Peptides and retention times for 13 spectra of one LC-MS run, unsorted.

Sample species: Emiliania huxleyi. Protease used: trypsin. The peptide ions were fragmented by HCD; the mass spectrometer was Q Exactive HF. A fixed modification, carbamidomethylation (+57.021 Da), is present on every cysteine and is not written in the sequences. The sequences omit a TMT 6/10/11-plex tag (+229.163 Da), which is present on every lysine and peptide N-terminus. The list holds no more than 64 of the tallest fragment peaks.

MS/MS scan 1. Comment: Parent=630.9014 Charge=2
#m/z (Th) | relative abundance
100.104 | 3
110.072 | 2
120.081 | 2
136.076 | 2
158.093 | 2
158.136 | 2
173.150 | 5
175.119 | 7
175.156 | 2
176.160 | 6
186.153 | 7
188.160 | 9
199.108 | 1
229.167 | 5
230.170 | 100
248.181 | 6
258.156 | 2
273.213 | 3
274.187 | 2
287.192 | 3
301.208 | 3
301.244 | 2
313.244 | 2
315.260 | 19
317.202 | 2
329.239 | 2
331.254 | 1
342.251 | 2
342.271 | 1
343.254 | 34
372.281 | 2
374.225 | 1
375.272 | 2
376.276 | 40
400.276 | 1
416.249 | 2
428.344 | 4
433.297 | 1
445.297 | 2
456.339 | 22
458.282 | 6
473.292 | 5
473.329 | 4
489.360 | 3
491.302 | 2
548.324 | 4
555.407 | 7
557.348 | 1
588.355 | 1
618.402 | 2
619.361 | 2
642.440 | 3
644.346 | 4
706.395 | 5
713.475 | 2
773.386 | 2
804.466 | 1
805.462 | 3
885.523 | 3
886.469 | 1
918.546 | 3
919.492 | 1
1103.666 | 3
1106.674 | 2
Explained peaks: y1 +K (376.28), y2 +D (491.30), y3 +G (548.32), y4 +A (619.36), y5 +S (706.40), y6 +V (805.46), y7 +L (918.55), b1 +L (343.25), b2 +L (456.34), b3 +V (555.41), b4 +S (642.44), b5 +A (713.48), b7 +GD (885.52), y2-H2O (473.29), a1 (315.26), a2 (428.34), intact tag (230.17)
Putative IDs:
1. LLVSAGDK, probability 99%
Eluted at 106.8 min

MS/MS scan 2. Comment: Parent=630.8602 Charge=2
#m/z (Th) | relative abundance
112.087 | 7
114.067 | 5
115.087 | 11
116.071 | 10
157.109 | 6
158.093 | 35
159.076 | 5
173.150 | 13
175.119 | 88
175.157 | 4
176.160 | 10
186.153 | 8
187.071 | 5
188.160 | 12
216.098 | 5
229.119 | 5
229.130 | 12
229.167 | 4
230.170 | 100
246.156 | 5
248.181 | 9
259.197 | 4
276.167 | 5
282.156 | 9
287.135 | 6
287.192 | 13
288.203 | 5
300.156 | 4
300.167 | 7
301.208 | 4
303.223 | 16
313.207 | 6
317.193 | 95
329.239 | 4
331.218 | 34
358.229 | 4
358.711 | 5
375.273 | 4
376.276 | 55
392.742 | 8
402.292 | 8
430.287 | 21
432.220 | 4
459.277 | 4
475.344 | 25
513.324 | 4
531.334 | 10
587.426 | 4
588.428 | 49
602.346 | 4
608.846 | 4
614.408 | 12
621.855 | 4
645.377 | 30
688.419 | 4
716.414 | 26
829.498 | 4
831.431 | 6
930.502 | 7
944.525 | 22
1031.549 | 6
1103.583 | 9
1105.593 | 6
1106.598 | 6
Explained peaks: y1 +R (175.12), y2 +A (246.16), y3 +A (317.19), y4 +D (432.22), y8 (831.43), y9 +V (930.50), b1 +T (331.22), b2 +V (430.29), b3 +T (531.33), b4 +N (645.38), b5 +A (716.41), b6 +I (829.50), b7 +D (944.53), y1-H2O (157.11), y1-NH3 (158.09), y2-NH3 (229.13), y3-NH3 (300.17), b3-H2O (513.32), a1 (303.22), a2 (402.29), a5 (688.42), precursor-H2O²⁺ (621.86), internal-DA-CO (159.08), internal-DA (187.07), internal-TN (216.10), internal-ID (229.12), internal-TNA (287.14), internal-AID (300.16), immonium R-NH3 (112.09), intact tag (230.17)
Putative IDs:
1. TVTNAIDAAR, probability 99%
Eluted at 58.4 min

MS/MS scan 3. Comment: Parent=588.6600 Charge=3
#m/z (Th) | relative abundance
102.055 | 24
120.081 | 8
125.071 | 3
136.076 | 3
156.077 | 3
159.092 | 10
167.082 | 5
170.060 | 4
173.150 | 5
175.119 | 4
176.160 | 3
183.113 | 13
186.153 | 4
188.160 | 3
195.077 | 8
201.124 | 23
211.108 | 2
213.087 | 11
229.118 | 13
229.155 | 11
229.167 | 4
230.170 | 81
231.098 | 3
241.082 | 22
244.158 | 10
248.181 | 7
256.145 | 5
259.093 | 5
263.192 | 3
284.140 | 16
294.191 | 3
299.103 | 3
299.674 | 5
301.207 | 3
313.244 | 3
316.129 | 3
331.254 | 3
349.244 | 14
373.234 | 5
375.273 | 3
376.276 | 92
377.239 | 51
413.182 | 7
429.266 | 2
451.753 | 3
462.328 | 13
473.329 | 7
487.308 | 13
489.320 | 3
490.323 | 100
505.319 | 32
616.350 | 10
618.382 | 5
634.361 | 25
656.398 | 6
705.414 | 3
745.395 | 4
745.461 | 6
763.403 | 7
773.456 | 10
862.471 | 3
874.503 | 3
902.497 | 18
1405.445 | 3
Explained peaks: y1 +K (376.28), y2 +E (505.32), y3 +E (634.36), y4 +E (763.40), y5 +V (862.47), b1 +F (377.24), b2 +L (490.32), b4 +PW (773.46), b5 +E (902.50), y2-H2O (487.31), y2-H2O²⁺ (244.16), y3-H2O (616.35), y4-H2O (745.40), a1 (349.24), a2 (462.33), a4 (745.46), a5 (874.50), internal-EV-CO (201.12), internal-EV-H2O (211.11), internal-EV (229.12), internal-EE-CO (231.10), internal-EE-H2O (241.08), internal-PW-CO (256.15), internal-EE (259.09), internal-PW (284.14), internal-WE (316.13), internal-PWE (413.18), immonium E (102.06), immonium F (120.08), immonium W (159.09), intact tag (230.17)
Putative IDs:
1. FLPWEVEEEK, probability 99%
Eluted at 195.3 min

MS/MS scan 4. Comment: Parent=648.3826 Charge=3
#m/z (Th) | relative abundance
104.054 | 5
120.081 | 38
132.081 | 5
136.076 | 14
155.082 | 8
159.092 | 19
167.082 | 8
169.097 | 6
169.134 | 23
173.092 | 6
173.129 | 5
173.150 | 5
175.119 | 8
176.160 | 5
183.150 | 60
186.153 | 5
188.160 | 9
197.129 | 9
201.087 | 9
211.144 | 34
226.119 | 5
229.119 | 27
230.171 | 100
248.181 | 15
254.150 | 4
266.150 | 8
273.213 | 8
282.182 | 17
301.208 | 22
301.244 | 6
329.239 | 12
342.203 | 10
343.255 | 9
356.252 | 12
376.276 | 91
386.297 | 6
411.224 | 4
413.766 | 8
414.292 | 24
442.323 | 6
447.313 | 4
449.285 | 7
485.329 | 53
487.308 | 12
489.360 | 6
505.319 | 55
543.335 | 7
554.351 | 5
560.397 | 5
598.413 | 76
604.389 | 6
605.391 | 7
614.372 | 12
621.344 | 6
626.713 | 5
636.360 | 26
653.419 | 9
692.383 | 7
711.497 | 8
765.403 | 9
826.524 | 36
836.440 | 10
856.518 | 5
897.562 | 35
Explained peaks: y1 +K (376.28), y2 +E (505.32), y3 +M (636.36), y4 +E (765.40), y5 +A (836.44), b1 +A (301.21), b2 +I (414.29), b3 +A (485.33), b4 +L (598.41), b5 +L (711.50), b6 +D (826.52), b7 +A (897.56), y2-H2O (487.31), a1 (273.21), a2 (386.30), internal-AP (169.10), internal-AE-CO (173.09), internal-PL-CO (183.15), internal-AE (201.09), internal-PL (211.14), internal-LD (229.12), internal-APL (282.18), internal-LLD (342.20), internal-PLAE (411.22), immonium M (104.05), intact tag (230.17)
Putative IDs:
1. AIALLDAPLAEMEK, probability 99%
Eluted at 224.8 min

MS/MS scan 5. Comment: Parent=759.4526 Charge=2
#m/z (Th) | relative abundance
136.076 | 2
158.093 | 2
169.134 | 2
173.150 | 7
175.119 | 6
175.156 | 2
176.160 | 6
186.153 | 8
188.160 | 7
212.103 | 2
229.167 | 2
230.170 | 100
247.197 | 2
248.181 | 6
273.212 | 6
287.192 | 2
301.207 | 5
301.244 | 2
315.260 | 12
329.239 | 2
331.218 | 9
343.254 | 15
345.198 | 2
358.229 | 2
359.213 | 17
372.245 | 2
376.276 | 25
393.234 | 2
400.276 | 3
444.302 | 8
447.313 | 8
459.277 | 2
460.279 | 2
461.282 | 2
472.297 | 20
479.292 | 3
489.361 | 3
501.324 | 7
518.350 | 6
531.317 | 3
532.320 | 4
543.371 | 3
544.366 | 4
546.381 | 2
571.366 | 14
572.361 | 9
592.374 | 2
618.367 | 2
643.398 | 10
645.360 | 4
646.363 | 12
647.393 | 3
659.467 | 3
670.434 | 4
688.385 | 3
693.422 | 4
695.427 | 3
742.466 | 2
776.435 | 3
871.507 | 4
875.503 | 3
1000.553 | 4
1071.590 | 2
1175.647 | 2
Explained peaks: y1 +K (376.28), y2 +A (447.31), y3 +A (518.35), y4 +E (647.39), y5 +E (776.44), y6 +V (875.50), y10 (1175.65), b1 +L (343.25), b2 +T (444.30), b3 +G (501.32), b4 +A (572.36), b5 +A (643.40), b6 +V (742.47), b7 +E (871.51), b8 +E (1000.55), b9 +A (1071.59), a1 (315.26), a4 (544.37), intact tag (230.17)
Putative IDs:
1. LTGAAVEEAAK, probability 99%
Eluted at 99.7 min

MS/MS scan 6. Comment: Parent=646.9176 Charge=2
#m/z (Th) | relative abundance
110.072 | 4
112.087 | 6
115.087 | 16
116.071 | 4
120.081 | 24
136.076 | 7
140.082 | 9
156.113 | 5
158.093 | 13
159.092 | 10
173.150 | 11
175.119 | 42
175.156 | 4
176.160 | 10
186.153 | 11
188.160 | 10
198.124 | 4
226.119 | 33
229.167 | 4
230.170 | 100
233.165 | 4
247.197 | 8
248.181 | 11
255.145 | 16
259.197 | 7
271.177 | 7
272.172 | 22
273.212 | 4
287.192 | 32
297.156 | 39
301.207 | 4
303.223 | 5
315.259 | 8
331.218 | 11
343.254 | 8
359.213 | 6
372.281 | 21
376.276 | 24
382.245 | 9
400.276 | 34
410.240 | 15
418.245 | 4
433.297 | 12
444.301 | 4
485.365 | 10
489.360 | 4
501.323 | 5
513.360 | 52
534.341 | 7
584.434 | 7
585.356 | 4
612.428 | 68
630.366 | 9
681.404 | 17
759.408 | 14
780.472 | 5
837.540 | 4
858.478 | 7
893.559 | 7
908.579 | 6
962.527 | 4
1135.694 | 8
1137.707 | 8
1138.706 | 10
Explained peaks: y1 +R (175.12), y2 +P (272.17), y6 (681.40), y7 +V (780.47), y8 +L (893.56), b1 +G (287.19), b2 +L (400.28), b3 +L (513.36), b4 +V (612.43), b6 +PQ (837.54), b7 +A (908.58), y1-NH3 (158.09), y2-NH3 (255.15), a1 (259.20), a2 (372.28), a3 (485.37), a4 (584.43), internal-PQA (297.16), internal-PQAI (410.24), immonium R-NH3 (112.09), intact tag (230.17)
Putative IDs:
1. GLLVPQAIPR, probability 99%
Probable co-eluting peptide: TLGEEVFLR, 2+, precursor 646.88. Ions: b2 (444.30), b3 (501.32), y4 (534.34), b4 (630.37), b5 (759.41), b6 (858.48), y8 (962.53)
Eluted at 147.6 min

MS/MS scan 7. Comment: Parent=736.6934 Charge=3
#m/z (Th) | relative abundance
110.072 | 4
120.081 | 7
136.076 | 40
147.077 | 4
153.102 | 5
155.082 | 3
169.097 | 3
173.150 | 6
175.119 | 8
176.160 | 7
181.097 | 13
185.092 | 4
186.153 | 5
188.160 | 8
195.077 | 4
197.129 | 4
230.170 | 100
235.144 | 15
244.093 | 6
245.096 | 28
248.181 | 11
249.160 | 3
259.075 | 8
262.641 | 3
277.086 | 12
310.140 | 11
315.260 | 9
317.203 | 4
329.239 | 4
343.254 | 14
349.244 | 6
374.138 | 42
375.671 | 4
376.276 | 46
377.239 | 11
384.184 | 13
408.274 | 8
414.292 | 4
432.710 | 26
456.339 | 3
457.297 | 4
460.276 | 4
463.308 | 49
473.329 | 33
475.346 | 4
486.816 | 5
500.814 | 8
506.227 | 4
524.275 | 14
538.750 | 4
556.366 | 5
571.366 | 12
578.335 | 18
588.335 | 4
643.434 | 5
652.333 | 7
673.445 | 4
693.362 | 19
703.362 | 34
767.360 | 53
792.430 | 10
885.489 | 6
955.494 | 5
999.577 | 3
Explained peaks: y1 +K (376.28), y2 +S (463.31), y3 +D (578.34), y4 +D (693.36), y5 +V (792.43), y6 +Y (955.49), b1 +F (377.24), b2 +M(ox) (524.28), b3 +Q (652.33), b4 +D (767.36), b2-CH4SO (460.28), b3-CH4SO (588.34), b4-CH4SO (703.36), a1 (349.24), internal-PM(ox)E (374.14), immonium F (120.08), immonium Y (136.08), intact tag (230.17)
Putative IDs:
1. FM(ox)QDPM(ox)EIYVDDSK, probability 99%
Eluted at 141.2 min

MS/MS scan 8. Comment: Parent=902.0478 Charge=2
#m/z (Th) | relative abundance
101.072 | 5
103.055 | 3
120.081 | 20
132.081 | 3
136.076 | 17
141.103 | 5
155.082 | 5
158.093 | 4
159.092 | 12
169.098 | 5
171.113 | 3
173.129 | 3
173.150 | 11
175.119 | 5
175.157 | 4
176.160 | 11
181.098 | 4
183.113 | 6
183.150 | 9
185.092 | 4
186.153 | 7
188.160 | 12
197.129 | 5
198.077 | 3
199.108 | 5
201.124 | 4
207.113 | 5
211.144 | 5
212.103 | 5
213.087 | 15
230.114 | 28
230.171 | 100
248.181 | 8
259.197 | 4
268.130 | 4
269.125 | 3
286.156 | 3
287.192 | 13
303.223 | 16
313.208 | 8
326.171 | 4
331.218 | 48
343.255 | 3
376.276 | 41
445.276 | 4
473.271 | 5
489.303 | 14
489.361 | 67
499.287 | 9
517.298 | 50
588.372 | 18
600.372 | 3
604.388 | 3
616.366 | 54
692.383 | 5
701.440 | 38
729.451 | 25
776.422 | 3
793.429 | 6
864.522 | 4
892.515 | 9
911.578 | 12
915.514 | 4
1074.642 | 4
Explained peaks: y1 +K (376.28), y2 +L (489.36), y3 +D (604.39), y4 +P (701.44), y6 +PI (911.58), y7 +Y (1074.64), b1 +T (331.22), b2 +W (517.30), b3 +V (616.37), b4 +L (729.45), b5 +Y (892.52), b2-H2O (499.29), a1 (303.22), a2 (489.30), a3 (588.37), a5 (864.52), internal-PI-CO (183.15), internal-PD-CO (185.09), internal-PI (211.14), internal-PD (213.09), internal-WV (286.16), internal-IPD (326.17), immonium Y (136.08), immonium W (159.09), intact tag (230.17)
Putative IDs:
1. TWVLYPIPDLK, probability 99%
Eluted at 225.1 min

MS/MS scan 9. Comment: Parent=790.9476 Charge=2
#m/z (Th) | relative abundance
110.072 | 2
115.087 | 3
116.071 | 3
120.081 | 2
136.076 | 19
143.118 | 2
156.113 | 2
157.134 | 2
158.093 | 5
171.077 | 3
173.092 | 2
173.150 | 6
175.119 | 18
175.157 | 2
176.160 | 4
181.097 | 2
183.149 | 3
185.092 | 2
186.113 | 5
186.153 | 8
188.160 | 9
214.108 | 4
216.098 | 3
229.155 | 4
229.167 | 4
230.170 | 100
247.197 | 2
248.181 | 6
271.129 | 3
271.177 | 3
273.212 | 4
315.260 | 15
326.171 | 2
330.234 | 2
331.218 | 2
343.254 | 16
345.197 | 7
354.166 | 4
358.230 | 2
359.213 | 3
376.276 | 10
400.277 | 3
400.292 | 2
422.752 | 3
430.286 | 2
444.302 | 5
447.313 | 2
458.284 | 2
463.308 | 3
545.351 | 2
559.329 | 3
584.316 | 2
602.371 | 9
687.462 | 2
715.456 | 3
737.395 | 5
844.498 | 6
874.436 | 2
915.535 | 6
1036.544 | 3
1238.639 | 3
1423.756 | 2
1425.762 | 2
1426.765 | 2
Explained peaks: y1 +R (175.12), y7 (737.40), y10 +GIE (1036.54), y12 +TT (1238.64), b1 +I (343.25), b2 +T (444.30), b3 +T (545.35), b4 +G (602.37), b5 +I (715.46), b6 +E (844.50), b7 +A (915.54), y1-NH3 (158.09), y2-NH3 (271.18), a1 (315.26), a5 (687.46), internal-SGA (216.10), immonium Y (136.08), intact tag (230.17)
Putative IDs:
1. ITTGIEAYSGALR, probability 99%
Eluted at 155.5 min

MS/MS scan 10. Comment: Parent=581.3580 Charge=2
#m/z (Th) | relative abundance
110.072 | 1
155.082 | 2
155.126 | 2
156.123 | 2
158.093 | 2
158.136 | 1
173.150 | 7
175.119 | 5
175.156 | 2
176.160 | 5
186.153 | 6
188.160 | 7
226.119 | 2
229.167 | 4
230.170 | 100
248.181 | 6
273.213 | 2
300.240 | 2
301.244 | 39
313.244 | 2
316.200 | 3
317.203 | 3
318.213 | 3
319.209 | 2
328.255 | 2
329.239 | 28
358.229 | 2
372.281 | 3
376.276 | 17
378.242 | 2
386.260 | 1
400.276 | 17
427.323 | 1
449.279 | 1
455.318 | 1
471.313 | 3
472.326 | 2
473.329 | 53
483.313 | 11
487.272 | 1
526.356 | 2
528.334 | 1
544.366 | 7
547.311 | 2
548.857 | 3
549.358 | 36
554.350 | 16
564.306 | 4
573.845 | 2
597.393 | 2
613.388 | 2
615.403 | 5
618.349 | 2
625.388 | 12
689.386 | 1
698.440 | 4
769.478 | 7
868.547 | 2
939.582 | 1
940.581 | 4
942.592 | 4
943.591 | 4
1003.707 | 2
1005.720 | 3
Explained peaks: y1 +K (376.28), y2 +P (473.33), y3 +A (544.37), y4 +A (615.40), b1 +V (329.24), b2 +A (400.28), b3 +M(ox) (547.31), b4 +A (618.35), b5 +A (689.39), y2-H2O (455.32), y3-H2O (526.36), y4-H2O (597.39), y5-CH4SO (698.44), y6-CH4SO (769.48), b3-CH4SO (483.31), b4-CH4SO (554.35), b5-CH4SO (625.39), a1 (301.24), a2 (372.28), precursor-CH4SO²⁺ (549.36), intact tag (230.17)
Putative IDs:
1. VAM(ox)AAPK, probability 99%
Eluted at 33.3 min

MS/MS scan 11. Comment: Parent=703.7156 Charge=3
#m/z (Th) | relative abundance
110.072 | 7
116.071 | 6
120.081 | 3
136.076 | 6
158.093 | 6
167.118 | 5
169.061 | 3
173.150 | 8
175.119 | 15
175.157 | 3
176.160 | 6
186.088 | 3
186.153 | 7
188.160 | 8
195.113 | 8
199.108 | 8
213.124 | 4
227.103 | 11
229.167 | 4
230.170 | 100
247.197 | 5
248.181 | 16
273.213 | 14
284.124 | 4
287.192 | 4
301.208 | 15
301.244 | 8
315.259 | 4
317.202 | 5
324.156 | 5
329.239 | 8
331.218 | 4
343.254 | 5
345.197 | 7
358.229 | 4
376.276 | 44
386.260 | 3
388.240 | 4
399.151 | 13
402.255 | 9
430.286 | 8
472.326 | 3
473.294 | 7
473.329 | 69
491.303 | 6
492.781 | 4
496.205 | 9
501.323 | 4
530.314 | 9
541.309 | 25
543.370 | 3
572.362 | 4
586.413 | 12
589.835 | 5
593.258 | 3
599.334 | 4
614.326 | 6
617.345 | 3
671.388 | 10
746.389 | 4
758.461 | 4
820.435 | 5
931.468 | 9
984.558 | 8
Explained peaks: y1 +K (376.28), y2 +P (473.33), y3 +I (586.41), y5 +GD (758.46), y7 +PE (984.56), y7²⁺ (492.78), y8²⁺ +P (541.31), y9²⁺ +P (589.84), b1 +A (301.21), b2 +T (402.26), b3 +Q (530.31), b4 +S (617.35), b5 +E (746.39), b7 +GQ (931.47), b4-H2O (599.33), a1 (273.21), internal-PEG (284.12), internal-PPE (324.16), internal-PEGD (399.15), internal-PPEGD (496.21), internal-PPPEGD (593.26), intact tag (230.17)
Putative IDs:
1. ATQSEGQPPPEGDIPK, probability 99%
Eluted at 78.5 min

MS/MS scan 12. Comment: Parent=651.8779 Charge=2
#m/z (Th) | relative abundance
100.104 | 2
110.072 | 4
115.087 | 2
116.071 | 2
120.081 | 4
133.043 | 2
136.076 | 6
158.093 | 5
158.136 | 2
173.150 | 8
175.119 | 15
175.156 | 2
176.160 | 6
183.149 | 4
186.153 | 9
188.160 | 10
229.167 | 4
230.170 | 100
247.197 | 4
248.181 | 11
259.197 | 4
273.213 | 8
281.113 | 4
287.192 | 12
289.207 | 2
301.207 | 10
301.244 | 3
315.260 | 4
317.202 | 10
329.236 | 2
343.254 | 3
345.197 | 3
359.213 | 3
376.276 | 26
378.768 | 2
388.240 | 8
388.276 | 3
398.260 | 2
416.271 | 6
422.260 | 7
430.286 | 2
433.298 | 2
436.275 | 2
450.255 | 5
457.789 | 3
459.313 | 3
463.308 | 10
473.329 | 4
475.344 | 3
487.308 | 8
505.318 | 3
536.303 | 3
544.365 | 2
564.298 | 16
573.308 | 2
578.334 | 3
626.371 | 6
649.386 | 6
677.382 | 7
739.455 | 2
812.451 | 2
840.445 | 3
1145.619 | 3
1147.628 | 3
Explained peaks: y1 +K (376.28), y2 +S (463.31), y3 +Y (626.37), y4 +L (739.46), b1 +G (287.19), b2 +Y (450.26), b3 +N (564.30), b4 +L (677.38), b5 +Y (840.45), a1 (259.20), a2 (422.26), a3 (536.30), a4 (649.39), a5 (812.45), immonium Y (136.08), intact tag (230.17)
Putative IDs:
1. GYNLYSK, probability 99%
Eluted at 85.5 min

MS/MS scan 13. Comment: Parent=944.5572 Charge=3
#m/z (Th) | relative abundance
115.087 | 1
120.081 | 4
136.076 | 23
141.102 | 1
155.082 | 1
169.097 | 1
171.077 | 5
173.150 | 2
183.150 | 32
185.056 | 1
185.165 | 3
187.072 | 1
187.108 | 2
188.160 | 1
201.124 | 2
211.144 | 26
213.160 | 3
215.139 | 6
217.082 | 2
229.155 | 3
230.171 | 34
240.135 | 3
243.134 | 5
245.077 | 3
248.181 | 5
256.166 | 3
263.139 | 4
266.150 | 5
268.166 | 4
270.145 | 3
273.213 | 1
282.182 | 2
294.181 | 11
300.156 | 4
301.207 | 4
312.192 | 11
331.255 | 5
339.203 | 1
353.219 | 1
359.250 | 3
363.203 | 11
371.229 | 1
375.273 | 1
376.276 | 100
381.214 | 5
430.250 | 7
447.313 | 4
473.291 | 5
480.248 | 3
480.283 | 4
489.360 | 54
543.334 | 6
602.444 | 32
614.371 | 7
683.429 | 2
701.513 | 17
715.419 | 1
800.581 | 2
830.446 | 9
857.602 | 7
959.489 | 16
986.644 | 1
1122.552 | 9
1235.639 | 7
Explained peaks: y1 +K (376.28), y2 +L (489.36), y3 +I (602.44), y4 +V (701.51), y5 +V (800.58), y6 +G (857.60), y7 +E (986.64), b1 +A (301.21), b2 +E (430.25), b3 +L (543.33), b4 +A (614.37), b5 +T (715.42), b6 +D (830.45), b7 +E (959.49), b8 +Y (1122.55), b9 +L (1235.64), y1-NH3 (359.25), a1 (273.21), internal-SV-H2O (169.10), internal-LP-CO (183.15), internal-VL-CO (185.17), internal-EG (187.07), internal-SV (187.11), internal-LP (211.14), internal-VL (213.16), internal-LT (215.14), internal-TD (217.08), internal-EL (243.13), internal-DE (245.08), internal-GVV (256.17), internal-PLT-H2O (294.18), internal-LEG (300.16), internal-PLT (312.19), immonium Y (136.08), intact tag (230.17)
Putative IDs:
1. AELATDEYLPLTSVLEGVVILK, probability 99%
Eluted at 249.9 min